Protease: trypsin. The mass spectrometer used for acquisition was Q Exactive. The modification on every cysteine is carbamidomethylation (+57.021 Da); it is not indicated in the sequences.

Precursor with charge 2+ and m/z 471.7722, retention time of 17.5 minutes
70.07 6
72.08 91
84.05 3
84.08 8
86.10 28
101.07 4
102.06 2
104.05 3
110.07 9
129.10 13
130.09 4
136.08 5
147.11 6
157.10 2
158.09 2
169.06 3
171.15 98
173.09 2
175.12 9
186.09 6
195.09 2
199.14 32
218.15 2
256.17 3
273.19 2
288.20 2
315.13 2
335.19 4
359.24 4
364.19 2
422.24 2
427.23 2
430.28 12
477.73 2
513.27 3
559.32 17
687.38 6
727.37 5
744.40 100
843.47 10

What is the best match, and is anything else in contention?
VVGQEAALR
Match confidence: 99%

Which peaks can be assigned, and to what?
175.12 y1 | 288.20 y2 | 359.24 y3 | 430.28 y4 | 559.32 y5 | 687.38 y6 | 744.40 y7 | 843.47 y8 | 422.24 y8(2+) | 199.14 b2 | 256.17 b3 | 513.27 b5 | 158.09 y1-17 | 335.19 y6-18(2+) | 727.37 y7-17 | 364.19 y7-17(2+) | 171.15 a2 | 129.10 int. VG-28 | 157.10 int. VG | 186.09 int. GQ | 315.13 int. GQE | 72.08 V immonium | 84.05 E-18 immonium | 86.10 L/I immonium | 101.07 Q immonium | 102.06 E immonium